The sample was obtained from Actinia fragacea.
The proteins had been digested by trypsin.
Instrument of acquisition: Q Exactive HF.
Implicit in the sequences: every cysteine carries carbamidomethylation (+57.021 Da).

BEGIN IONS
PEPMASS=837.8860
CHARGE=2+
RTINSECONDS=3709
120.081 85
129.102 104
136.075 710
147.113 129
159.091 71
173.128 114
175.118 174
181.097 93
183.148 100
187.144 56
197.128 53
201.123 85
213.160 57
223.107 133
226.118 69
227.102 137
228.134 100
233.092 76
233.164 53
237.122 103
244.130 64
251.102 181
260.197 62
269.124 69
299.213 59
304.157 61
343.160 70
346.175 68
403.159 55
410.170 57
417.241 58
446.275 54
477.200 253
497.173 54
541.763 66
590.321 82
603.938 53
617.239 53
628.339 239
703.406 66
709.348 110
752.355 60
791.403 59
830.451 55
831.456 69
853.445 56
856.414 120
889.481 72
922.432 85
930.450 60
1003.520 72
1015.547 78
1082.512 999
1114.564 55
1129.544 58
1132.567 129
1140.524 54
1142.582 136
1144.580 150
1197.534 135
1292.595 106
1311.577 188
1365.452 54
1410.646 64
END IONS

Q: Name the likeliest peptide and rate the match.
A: YSLNDPEFYEIER (secure)

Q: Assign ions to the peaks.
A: y1+ at 175.118; y2+ at 304.157; y3+ at 417.241; y5+ at 709.348; y6+ at 856.414; y8+ at 1082.512; y8++ at 541.763; y9+ at 1197.534; y10+ at 1311.577; b2+ at 251.102; b2-H2O+ at 233.092; b3-H2O+ at 346.175; a2+ at 223.107; int. SL-CO at 173.128; int. SL at 201.123; int. PE at 227.102; int. LN at 228.134; int. LND at 343.160; imm(F) at 120.081; imm(Y) at 136.075

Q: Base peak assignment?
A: The signal at m/z 1082.512 corresponds to y8+, namely the last 8 residues (PEFYEIER), charge 1+.

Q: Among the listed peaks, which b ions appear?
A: b2.